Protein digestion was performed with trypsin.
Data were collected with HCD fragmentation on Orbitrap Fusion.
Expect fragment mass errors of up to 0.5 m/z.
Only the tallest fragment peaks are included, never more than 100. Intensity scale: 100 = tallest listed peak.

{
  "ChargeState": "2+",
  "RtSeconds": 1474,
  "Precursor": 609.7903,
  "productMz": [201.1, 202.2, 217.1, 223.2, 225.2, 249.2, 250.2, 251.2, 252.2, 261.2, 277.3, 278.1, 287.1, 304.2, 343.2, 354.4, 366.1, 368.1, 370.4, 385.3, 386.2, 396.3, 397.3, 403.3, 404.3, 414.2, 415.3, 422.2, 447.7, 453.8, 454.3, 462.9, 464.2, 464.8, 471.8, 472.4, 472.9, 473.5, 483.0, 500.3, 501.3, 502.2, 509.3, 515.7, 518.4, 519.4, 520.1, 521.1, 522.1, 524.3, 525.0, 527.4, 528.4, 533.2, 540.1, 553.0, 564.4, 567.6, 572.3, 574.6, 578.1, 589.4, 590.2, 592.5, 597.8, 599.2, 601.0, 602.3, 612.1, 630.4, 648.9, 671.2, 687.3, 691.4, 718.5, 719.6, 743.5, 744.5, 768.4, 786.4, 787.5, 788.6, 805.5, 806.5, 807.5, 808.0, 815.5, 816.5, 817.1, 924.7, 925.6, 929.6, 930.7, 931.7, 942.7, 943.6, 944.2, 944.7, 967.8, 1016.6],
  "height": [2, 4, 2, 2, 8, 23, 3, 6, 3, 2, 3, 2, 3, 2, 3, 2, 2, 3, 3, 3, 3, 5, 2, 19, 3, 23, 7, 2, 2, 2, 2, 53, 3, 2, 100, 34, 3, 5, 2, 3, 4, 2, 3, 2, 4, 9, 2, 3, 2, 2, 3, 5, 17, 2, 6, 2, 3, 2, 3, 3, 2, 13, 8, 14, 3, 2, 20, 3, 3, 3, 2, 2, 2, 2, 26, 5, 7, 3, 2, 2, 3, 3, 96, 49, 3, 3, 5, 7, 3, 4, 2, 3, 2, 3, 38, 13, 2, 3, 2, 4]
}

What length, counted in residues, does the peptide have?
10 residues in total.

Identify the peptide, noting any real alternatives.
YLHSEADVER
Conf.: confident, 99%

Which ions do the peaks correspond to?
a_2+ (249.2) | b_2+ (277.3) | y_2+ (304.2) | y_3-H2O+ (385.3) | b_3-H2O+ (396.3) | y_3+ (403.3) | y_3+ M+1 (404.3) | b_3+ (414.2) | b_3+ M+1 (415.3) | y_8-H2O++ (462.9) | y_8++ (471.8) | y_4+ (518.4) | y_9-H2O++ (519.4) | y_9++ (528.4) | y_5+ (589.4) | precursor-H2O++ (601.0) | b_5+ (630.4) | y_6+ (718.5) | y_6+ M+1 (719.6) | y_7-H2O+ (787.5) | y_7+ (805.5) | y_7+ M+1 (806.5) | b_7+ (816.5) | y_8-H2O+ (924.7) | y_8+ (942.7) | y_8+ M+1 (943.6)

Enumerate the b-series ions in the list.
b2, b3, b5 and b7.

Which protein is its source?
Magnesium protoporphyrin IX methyltransferase, chloroplastic (CHLM, Q9SW18), residues 273 to 282.

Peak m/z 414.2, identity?
At m/z 414.2: b_3+, corresponding to the first 3 residues (YLH), charge 1+.

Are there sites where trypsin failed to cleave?
No site was missed.